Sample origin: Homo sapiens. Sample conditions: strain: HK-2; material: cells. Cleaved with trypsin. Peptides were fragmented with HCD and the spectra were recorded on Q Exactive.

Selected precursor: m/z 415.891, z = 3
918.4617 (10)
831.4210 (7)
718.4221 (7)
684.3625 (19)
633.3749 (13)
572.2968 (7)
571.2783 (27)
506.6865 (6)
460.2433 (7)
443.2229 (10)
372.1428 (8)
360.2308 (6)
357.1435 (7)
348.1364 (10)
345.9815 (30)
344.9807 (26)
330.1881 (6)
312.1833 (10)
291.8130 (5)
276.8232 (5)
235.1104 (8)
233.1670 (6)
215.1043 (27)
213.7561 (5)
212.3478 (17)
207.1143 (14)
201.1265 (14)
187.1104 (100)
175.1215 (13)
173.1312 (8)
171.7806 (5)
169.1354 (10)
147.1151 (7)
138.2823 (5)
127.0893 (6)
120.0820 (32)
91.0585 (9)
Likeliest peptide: DVLSFIQMHR (confidence 0.99)
Modifications: none
Calculated monoisotopic mass: 1244.6336 Da
Intensity explained: 59%
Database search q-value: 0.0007
Protein: Cap-specific mRNA (nucleoside-2'-O-)-methyltransferase 1 (CMTR1, Q8N1G2)
Taxon: Homo sapiens
Precursor neutral mass: 1244.651 Da
Peptide ends: one end was not made by the enzyme
Order taken from the database: D1-V2
Ions assigned: 120.0820 Imm-F, 173.1312 internal-LS-CO, 175.1215 y1+, 187.1104 a2+, 201.1265 internal-LS, 207.1143 internal-SF-CO, 215.1043 b2+, 235.1104 internal-SF, 312.1833 y2+, 443.2229 y3+, 571.2783 y4+, 684.3625 y5+, 831.4210 y6+, 918.4617 y7+